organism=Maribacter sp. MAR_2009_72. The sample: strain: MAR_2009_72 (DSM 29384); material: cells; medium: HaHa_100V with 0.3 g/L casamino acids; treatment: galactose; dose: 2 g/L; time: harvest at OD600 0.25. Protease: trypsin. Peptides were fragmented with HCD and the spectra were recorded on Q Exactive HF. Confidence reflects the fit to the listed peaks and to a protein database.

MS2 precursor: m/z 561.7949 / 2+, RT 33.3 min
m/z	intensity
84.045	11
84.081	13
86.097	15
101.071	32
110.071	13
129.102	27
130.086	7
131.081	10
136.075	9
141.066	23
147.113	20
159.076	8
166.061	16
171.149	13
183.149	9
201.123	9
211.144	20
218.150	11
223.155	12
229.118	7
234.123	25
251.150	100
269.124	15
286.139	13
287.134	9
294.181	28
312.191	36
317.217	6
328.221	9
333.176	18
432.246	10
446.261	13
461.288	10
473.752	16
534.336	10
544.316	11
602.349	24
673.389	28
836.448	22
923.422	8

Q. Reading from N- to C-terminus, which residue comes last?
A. That is lysine (K).

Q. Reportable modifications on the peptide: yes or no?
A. No, none to report.

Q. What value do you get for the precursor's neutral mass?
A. Evaluating 2 × (m/z − 1.00728) gives 1121.575 Da.

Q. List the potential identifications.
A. GTQYAGIDVAK
Confidence: 0.99

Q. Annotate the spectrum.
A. imm(Q) at 101.071, y7 at 673.389, y1-18 at 129.102, y6 at 602.349, b2-18 at 141.066, y8 at 836.448, y1 at 147.113, y9-18^2+ at 473.752, imm(L/I) at 86.097, b3-18 at 269.124, int. GID at 286.139, imm(K-17) at 84.081, imm(Q-17) at 84.045, y2 at 218.150, y4 at 432.246, a2 at 131.081, imm(Y) at 136.075, b3 at 287.134, y2-17 at 201.123, b2 at 159.076, y1-17 at 130.086, y3 at 317.217

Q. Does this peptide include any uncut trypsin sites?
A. No site was missed.

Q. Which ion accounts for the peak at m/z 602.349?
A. What appears at m/z 602.349 is y6, namely the last 6 residues (GIDVAK), charge 1+.